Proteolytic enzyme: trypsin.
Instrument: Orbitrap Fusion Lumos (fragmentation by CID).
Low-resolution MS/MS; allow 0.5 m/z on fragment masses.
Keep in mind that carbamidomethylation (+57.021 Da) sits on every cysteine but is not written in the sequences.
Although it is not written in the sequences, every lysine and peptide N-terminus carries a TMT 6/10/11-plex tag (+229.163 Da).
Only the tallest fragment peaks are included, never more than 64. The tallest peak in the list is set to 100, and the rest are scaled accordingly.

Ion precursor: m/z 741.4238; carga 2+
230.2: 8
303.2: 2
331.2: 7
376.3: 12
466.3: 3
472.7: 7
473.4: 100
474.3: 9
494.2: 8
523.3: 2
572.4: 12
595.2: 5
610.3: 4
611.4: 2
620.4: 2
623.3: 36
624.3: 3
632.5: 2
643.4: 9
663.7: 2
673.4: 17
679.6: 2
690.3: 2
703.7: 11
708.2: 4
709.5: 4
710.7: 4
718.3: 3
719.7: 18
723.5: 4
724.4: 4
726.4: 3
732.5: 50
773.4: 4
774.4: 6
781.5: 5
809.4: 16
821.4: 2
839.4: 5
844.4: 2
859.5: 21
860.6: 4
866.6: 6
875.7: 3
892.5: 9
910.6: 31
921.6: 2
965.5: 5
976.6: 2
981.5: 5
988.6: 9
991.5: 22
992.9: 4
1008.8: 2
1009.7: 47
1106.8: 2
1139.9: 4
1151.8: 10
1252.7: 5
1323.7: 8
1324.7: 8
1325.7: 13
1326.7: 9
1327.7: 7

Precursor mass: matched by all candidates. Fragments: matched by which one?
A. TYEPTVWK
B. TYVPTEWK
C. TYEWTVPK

Choice C (TYEWTVPK). Totals of matched b and y ions: 9 for A, 7 for B and 14 for C.

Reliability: confident, 99%
Explained peaks: a1 at 303.2, b1 at 331.2, y1 at 376.3, a2 at 466.3, y2 at 473.4, y2 M+1 at 474.3, b2 at 494.2, y3 at 572.4, b3 at 623.3, b3 M+1 at 624.3, y4 at 673.4, parent-H2O^2 at 732.5, b4 at 809.4, y5 at 859.5, y5 M+1 at 860.6, b5-H2O at 892.5, b5 at 910.6, a6 at 981.5, y6 at 988.6, b6-H2O at 991.5, b6 at 1009.7, y7 at 1151.8